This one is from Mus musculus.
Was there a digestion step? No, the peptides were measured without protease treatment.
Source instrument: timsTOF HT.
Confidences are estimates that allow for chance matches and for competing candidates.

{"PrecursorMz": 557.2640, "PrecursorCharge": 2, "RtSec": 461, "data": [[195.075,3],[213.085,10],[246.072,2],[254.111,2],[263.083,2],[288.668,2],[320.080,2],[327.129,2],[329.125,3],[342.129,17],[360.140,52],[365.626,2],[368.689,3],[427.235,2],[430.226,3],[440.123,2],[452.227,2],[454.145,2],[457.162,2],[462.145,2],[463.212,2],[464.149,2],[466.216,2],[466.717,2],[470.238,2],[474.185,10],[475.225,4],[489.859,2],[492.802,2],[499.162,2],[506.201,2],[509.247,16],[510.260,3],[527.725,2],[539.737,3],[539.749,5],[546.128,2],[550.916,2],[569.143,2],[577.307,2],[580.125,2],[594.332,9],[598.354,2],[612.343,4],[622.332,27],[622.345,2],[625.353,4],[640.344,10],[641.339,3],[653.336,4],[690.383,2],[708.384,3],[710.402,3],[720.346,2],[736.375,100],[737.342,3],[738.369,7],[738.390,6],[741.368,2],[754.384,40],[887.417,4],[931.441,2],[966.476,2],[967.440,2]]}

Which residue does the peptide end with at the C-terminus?
Glutamate, E.

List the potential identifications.
EPSRGINPDE, 99%

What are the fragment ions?
263.083: y2+
360.140: y3+
474.185: y4+
887.417: y8+
470.238: b4+
640.344: b6+
754.384: b7+
966.476: b9+
342.129: y3-H2O+
457.162: y4-NH3+
967.440: y9-NH3+
452.227: b4-H2O+
509.247: b5-H2O+
622.332: b6-H2O+
736.375: b7-H2O+
368.689: b7-H2O++
475.225: b9-NH3++
612.343: a6+
213.085: internal PD
327.129: internal NPD

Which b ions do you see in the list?
b4, b6, b7 and b9.

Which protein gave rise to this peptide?
Endoplasmic reticulum chaperone BiP (Hspa5, P20029), residues 384 to 393.